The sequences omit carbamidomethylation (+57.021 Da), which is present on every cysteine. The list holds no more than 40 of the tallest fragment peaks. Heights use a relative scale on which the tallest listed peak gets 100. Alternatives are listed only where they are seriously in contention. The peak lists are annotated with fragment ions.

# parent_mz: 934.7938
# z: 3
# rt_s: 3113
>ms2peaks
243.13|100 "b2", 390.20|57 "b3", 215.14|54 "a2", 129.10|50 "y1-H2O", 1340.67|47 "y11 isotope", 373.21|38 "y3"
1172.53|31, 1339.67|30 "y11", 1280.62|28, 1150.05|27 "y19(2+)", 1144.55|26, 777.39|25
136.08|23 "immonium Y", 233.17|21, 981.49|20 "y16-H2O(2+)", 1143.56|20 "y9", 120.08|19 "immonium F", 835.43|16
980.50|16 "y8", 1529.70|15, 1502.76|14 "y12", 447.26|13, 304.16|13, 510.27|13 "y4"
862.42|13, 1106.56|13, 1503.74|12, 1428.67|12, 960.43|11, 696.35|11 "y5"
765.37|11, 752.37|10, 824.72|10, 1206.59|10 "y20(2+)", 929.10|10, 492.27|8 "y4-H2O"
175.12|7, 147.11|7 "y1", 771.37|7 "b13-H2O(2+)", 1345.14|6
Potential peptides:
1. IEFISTMEGYKYPVYGVQWHPEK picked at isotope +1 (more likely than not, 80%)
2. IEFISTMEGYKYPVYGVQ[Deamidated]WHPEK (less likely, 5%)
Protein's organism: Homo sapiens

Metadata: Taxonomy: Homo sapiens. Enzymatic digestion was performed using trypsin. Ion dissociation was performed by HCD.